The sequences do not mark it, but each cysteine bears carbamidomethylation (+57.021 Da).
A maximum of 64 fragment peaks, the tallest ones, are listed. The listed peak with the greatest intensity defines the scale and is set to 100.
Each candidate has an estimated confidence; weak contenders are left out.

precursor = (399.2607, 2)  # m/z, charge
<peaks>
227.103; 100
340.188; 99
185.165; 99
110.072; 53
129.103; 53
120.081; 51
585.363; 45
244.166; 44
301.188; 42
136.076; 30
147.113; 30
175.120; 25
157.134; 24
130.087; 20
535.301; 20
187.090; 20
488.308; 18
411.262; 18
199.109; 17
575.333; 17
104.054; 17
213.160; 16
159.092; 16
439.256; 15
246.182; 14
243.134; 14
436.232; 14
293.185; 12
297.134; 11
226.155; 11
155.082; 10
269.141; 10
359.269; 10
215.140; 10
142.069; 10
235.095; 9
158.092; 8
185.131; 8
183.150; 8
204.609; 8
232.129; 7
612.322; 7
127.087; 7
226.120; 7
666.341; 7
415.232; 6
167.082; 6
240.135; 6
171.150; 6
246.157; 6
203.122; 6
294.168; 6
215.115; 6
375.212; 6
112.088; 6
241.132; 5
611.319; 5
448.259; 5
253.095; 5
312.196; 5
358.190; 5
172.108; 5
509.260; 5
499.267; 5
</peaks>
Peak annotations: no ion series assigned
Best match: no reliable match

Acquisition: Species: Neurospora crassa. Conditions of this sample: strain: FGSC 2489; genotype: wild type; medium: Vogel's salts, pre-grown on 2% sucrose; treatment: cellobiose; dose: 0.5%; time: 2 minute. Protein digestion was performed with trypsin. The instrument in this experiment was Q Exactive.